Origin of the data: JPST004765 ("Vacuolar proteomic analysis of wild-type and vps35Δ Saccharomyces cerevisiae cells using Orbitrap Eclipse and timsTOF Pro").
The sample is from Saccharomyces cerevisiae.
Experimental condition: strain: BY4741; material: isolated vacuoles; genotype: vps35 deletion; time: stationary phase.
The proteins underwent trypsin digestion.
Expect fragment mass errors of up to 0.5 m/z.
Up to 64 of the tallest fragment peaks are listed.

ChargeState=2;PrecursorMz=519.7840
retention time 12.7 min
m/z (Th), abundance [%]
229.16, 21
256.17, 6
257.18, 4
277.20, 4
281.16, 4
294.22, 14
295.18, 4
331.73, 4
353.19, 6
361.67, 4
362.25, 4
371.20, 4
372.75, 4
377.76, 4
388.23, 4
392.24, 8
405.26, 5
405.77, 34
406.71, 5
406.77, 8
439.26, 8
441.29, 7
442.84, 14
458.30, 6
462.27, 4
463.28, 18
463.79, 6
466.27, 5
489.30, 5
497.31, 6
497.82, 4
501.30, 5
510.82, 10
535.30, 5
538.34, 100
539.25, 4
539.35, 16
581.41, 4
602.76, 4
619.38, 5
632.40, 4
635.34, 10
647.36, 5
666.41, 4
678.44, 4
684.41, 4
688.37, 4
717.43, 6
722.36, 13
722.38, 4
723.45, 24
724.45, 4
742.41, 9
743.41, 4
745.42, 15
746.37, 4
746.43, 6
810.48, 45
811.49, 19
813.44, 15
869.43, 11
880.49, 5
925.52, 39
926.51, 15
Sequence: LDSK(+57.02)PFFK
Confidence: very likely, 90%
Other contenders: nothing close
PTMs: carbamidomethylation on K4 | Molecular formula: C50H75N11O13 | Calculated mass: 1037.5546 Da | Precursor mass error: -1.1 ppm | Matched intensity: 60% | Bonds covered: 6 of 7 | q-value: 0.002 | Protein: Vacuolar transporter chaperone complex subunit 4 (VTC4, P47075) | Organism: Saccharomyces cerevisiae | Observed mass: 1037.553 Da | Residues the ladder does not order: F7-K8
Peaks accounted for: 229.16: b2 | 277.20: y2-17 | 294.22: y2 | 362.25: y5^2+ | 405.77: y6^2+ | 441.29: y3 | 463.28: y7^2+ | 501.30: b4 | 510.82: precursor-18^2+ | 538.34: y4 | 539.25: y4 13C | 581.41: b5-17 | 717.43: a6 | 723.45: y5 | 724.45: y5 13C | 745.42: b6 | 746.37: b6 13C | 810.48: y6 | 811.49: y6 13C | 925.52: y7 | 926.51: y7 13C